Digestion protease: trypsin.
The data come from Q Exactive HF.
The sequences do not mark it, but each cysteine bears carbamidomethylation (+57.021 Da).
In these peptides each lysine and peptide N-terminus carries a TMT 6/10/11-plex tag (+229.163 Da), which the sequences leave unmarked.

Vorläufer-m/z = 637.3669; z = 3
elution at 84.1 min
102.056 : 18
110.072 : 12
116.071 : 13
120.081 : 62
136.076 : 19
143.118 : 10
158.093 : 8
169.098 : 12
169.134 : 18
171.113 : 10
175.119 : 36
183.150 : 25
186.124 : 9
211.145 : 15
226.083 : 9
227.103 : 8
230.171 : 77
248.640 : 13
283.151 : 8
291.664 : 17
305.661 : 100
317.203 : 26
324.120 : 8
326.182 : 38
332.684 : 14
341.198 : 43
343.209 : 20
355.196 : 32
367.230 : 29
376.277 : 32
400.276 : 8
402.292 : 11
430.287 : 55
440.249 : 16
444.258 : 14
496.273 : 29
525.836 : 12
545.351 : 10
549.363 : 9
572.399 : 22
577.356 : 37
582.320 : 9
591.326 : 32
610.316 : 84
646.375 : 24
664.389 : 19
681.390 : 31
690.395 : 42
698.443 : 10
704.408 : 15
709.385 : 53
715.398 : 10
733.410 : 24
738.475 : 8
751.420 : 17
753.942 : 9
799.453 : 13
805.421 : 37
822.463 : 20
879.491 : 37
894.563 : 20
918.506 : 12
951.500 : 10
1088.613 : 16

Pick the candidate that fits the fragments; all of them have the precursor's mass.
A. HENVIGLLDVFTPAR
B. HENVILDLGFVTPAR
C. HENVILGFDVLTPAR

Choose A, HENVIGLLDVFTPAR. The counts of b and y ions that match are 18 for A, 13 for B and 13 for C.

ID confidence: 99%
Peak identities: 175.119 (y1), 343.209 (y3), 444.258 (y4), 591.326 (y5), 690.395 (y6), 805.421 (y7), 918.506 (y8), 1088.613 (y10), 367.230 (b1), 496.273 (b2), 248.640 (b2(2+)), 610.316 (b3), 305.661 (b3(2+)), 709.385 (b4), 355.196 (b4(2+)), 822.463 (b5), 879.491 (b6), 440.249 (b6(2+)), 158.093 (y1-17), 326.182 (y3-17), 582.320 (a3), 681.390 (a4), 143.118 (internal IG-28), 169.098 (internal PA), 171.113 (internal IG), 102.056 (immonium E), 110.072 (immonium H), 120.081 (immonium F), 230.171 (intact tag)